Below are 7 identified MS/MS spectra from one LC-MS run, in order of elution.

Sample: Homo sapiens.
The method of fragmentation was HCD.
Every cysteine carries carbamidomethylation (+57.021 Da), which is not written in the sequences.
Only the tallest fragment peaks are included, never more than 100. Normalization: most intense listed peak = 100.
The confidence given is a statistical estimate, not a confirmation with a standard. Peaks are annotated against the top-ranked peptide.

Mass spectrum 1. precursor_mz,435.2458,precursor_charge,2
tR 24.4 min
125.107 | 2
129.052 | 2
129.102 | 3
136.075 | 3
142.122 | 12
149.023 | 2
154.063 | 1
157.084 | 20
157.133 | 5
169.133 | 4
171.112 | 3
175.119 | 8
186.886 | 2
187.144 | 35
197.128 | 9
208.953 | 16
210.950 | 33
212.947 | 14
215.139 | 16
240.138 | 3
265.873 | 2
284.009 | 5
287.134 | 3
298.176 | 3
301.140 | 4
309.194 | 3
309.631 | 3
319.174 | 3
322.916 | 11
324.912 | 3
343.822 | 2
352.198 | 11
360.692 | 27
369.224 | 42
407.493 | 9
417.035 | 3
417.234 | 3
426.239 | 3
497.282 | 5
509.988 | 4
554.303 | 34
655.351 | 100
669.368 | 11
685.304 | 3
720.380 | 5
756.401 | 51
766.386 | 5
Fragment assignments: y1 (175.119); y3 (369.224); y4 (497.282); y5 (554.303); y6 (655.351); y7 (756.401); b2 (215.139); y3-NH3 (352.198); y6-H2O++ (319.174); b2-H2O (197.128); b3-H2O (298.176); a2 (187.144); p-H2O++ (426.239); int TGQ (287.134)
Proposed sequence: ITTGQPPR, 99%
Elemental formula: C37H64N12O12
Explained intensity: 59%

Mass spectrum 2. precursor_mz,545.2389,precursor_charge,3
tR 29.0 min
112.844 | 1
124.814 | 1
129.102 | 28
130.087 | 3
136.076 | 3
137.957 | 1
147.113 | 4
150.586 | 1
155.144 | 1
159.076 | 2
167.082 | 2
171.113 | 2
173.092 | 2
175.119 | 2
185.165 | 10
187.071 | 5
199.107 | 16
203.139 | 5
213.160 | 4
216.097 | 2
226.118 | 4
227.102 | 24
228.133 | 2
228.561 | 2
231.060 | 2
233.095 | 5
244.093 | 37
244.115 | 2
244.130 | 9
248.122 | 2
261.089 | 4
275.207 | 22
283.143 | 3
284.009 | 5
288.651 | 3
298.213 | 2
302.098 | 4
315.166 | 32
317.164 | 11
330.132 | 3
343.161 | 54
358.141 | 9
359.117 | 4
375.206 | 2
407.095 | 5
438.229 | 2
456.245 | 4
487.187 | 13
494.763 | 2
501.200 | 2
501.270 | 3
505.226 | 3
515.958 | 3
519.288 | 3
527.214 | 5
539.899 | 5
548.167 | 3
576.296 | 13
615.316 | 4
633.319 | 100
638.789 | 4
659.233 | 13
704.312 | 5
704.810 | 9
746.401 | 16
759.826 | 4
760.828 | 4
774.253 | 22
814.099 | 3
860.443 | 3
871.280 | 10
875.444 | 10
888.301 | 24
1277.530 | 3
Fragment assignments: y1 (147.113); y2 (275.207); y5 (576.296); y5++ (288.651); y6 (633.319); y6++ (317.164); y7 (746.401); y8 (860.443); y12++ (638.789); y13++ (704.312); b2 (227.102); b3 (358.141); b4 (487.187); b6 (659.233); b7 (774.253); b8 (888.301); y1-H2O (129.102); y1-NH3 (130.087); y4-H2O (501.270); y6-H2O (615.316); y14-H2O++ (759.826); b8-NH3 (871.280); a2 (199.107); int EG-CO (159.076); int LG (171.113); int EG (187.071); int NL (228.133); int DD (231.060); int EM-CO (233.095); int GGE (244.093); int DK (244.130); int EM (261.089); int EGD (302.098); int DNL (343.161); int GGED (359.117)
Proposed sequence: PEMEGDDNLGGEDKK, 99%
Elemental formula: C65H104N18O29S
Explained intensity: 75%

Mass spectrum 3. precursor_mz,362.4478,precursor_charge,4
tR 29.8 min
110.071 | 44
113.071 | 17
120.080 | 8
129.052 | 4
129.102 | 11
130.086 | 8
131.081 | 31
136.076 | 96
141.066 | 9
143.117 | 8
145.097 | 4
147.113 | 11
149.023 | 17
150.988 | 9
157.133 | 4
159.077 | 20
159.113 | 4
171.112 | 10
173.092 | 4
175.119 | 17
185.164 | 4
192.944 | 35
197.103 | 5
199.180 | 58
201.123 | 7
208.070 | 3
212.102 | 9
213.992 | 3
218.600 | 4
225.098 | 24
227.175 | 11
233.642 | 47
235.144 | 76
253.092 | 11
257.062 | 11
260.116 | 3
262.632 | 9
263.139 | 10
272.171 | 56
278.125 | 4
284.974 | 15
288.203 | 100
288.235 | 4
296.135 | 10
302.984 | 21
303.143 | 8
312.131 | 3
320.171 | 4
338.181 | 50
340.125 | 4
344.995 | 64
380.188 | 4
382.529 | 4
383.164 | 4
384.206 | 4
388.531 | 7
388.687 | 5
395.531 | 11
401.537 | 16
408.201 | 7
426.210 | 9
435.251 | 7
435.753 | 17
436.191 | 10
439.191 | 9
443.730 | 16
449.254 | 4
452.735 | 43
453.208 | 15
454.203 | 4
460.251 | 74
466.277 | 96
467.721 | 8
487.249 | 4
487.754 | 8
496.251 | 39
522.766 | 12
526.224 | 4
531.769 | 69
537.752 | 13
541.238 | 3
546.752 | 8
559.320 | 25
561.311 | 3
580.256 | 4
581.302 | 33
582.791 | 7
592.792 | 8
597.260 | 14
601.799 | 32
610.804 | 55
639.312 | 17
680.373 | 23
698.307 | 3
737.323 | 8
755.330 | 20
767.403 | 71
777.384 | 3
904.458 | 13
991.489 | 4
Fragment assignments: y1 (147.113); y3 (466.277); y3++ (233.642); y4 (581.302); y7 (904.458); y7++ (452.735); y8 (991.489); y8++ (496.251); y9++ (531.769); y10+++ (388.531); y11++ (610.804); b2 (227.175); b7 (680.373); b8 (767.403); b8++ (384.206); y1-H2O (129.102); y1-NH3 (130.086); y3-NH3 (449.254); y7-H2O++ (443.730); y8-H2O++ (487.249); y9-H2O++ (522.766); y11-H2O++ (601.799); a2 (199.180); int GT-CO (131.081); int GT-H2O (141.066); int LG-CO (143.117); int TA-CO (145.097); int GT (159.077); int LG (171.112); int TA (173.092); int SH-CO (197.103); int SH (225.098); int ASH-H2O (278.125); int ASH (296.135); int SHS (312.131); int YR (320.171); int ASHS (383.164); int HSVD (439.191); imm H (110.071); imm Y (136.076)
Proposed sequence: ILGTASHSVDYRK, 99%
Elemental formula: C63H103N19O20
Explained intensity: 51%

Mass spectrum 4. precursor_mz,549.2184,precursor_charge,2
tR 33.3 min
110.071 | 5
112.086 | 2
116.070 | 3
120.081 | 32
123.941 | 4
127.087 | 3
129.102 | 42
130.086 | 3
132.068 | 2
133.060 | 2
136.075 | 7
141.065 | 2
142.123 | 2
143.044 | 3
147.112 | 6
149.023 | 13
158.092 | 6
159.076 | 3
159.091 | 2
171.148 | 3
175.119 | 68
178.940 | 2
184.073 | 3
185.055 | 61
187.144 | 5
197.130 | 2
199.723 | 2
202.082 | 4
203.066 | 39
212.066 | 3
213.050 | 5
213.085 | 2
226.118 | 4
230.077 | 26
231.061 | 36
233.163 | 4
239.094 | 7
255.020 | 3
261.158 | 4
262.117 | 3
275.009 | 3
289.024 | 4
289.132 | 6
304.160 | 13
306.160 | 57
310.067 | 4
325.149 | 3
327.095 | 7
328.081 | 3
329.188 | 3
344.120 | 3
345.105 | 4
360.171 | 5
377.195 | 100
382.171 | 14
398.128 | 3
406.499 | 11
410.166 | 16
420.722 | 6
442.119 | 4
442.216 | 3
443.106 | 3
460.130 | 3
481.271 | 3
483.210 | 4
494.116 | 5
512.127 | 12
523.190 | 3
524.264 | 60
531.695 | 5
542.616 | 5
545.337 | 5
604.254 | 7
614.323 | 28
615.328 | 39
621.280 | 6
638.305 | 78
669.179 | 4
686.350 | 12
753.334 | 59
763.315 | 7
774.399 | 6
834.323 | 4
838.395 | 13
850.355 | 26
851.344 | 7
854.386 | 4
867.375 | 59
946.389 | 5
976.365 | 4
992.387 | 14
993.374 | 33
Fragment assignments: y1 (175.119); y2 (306.160); y3 (377.195); y4 (524.264); y5 (638.305); y6 (753.334); y7 (867.375); b2 (231.061); b3 (345.105); b4 (460.130); y1-NH3 (158.092); y2-NH3 (289.132); y3-NH3 (360.171); y5-NH3 (621.280); y7-NH3 (850.355); b2-H2O (213.050); b3-H2O (327.095); b3-NH3 (328.081); b4-H2O (442.119); b4-NH3 (443.106); a2 (203.066); int DN-CO (202.082); int DN (230.077); int NF (262.117); int NDN (344.120); imm R-NH3 (112.086); imm F (120.081)
Proposed sequence: DDNDNFAMR, 99%
Elemental formula: C43H64N14O18S
Explained intensity: 58%

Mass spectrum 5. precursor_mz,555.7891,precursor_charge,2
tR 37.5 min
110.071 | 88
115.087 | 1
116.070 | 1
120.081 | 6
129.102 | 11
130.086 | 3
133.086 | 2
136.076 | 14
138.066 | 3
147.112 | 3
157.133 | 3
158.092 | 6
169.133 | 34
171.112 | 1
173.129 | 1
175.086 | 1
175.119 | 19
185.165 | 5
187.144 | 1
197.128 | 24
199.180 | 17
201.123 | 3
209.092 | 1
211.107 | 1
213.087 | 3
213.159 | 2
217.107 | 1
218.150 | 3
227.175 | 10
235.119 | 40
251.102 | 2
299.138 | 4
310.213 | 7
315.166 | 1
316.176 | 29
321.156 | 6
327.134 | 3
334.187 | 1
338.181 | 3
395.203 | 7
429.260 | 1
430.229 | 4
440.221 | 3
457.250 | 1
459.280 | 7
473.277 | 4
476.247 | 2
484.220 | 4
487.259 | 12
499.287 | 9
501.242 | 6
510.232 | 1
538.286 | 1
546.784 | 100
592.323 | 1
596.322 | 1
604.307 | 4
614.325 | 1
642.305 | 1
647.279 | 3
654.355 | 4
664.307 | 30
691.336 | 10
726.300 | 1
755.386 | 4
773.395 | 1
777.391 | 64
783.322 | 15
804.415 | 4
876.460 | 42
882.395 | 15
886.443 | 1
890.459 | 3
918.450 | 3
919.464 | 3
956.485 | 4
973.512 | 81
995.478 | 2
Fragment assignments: y1 (175.119); y2 (338.181); y3 (501.242); y4 (664.307); y5 (777.391); y6 (876.460); y7 (973.512); y7++ (487.259); b2 (235.119); b3 (334.187); b6 (773.395); y1-NH3 (158.092); y2-NH3 (321.156); y3-NH3 (484.220); y4-NH3 (647.279); y7-NH3 (956.485); b2-H2O (217.107); b3-H2O (316.176); b4-H2O (429.260); b5-H2O (592.323); b6-H2O (755.386); b7-H2O (918.450); p-H2O++ (546.784); int PV-CO (169.133); int VI-CO (185.165); int PV (197.128); int VI (213.159); int YY-CO (299.138); int PVI (310.213); int YY (327.134); int PVIY (473.277); imm H (110.071); imm Y (136.076)
Proposed sequence: HPVIYYYR, 99%
Elemental formula: C55H75N13O12
Explained intensity: 78%

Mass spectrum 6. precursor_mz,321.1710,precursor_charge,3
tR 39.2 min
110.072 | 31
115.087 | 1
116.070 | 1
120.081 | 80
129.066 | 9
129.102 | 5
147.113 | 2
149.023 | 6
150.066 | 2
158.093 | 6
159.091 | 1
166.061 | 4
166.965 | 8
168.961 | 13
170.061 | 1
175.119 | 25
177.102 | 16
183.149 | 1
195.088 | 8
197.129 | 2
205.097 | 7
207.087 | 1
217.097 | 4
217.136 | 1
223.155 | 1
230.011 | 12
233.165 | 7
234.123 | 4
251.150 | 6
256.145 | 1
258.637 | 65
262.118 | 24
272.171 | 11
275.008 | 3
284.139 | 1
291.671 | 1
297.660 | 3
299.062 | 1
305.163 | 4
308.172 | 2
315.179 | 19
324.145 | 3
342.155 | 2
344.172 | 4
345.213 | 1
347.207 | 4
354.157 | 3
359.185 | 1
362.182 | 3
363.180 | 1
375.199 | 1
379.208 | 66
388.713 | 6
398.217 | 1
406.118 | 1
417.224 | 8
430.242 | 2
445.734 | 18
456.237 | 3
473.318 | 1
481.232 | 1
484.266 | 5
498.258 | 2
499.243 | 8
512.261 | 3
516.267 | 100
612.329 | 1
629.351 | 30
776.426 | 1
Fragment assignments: y1 (175.119); y3 (379.208); y4 (516.267); y4++ (258.637); y5 (629.351); y5++ (315.179); y6 (776.426); y6++ (388.713); y7++ (417.224); y8++ (445.734); b2 (129.066); y2-NH3 (305.163); y3-NH3 (362.182); y4-H2O (498.258); y4-NH3 (499.243); y5-NH3 (612.329); a3 (158.093); int GF-CO (177.102); int HG (195.088); int GF (205.097); int IH-CO (223.155); int IH (251.150); int GGF (262.118); int IHG (308.172); int HGF (342.155); int FIH (398.217); imm H (110.072); imm F (120.081)
Proposed sequence: AGGFIHGFR, 99%
Elemental formula: C45H64N14O10
Explained intensity: 80%

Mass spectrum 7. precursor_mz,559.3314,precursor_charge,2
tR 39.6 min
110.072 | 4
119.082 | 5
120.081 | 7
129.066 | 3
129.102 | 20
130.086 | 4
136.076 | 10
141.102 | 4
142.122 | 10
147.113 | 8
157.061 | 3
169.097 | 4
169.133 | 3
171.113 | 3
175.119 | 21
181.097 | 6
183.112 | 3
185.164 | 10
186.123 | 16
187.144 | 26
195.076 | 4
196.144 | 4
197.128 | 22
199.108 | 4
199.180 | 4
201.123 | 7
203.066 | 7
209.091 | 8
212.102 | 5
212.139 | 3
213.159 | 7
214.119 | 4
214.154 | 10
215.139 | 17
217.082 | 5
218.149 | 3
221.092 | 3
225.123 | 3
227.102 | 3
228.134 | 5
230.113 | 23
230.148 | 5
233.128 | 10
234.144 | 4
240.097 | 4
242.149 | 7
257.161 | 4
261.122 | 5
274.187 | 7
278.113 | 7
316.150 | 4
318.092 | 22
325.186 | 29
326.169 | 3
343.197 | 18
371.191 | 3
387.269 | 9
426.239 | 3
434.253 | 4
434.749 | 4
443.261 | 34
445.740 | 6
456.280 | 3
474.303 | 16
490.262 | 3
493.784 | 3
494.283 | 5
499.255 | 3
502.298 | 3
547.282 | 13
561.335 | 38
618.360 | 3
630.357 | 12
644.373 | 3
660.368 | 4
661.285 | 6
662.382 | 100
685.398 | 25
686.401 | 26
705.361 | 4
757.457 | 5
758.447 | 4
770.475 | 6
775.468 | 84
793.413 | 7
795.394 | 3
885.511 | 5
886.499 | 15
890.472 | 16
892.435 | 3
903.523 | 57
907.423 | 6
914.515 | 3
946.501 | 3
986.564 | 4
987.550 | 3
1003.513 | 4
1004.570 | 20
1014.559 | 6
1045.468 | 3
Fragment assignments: y1 (175.119); y2 (274.187); y3 (387.269); y4 (474.303); y5 (561.335); y6 (662.382); y7 (775.468); y8 (903.523); y9 (1004.570); b2 (215.139); b3 (343.197); b4 (456.280); y2-NH3 (257.161); y7-H2O (757.457); y8-H2O (885.511); y8-NH3 (886.499); y8-H2O++ (443.261); y9-H2O (986.564); y9-NH3 (987.550); y9-H2O++ (493.784); b2-H2O (197.128); b3-H2O (325.186); b3-NH3 (326.169); a2 (187.144); int SI-H2O (183.112); int IV-CO (185.164); int SI (201.123); int TQ-H2O (212.102); int IV (213.159); int QL-CO (214.154); int TQ (230.113); int QL (242.149)
Proposed sequence: ITQLTSSIVR, 99%
Elemental formula: C48H88N14O16
Explained intensity: 59%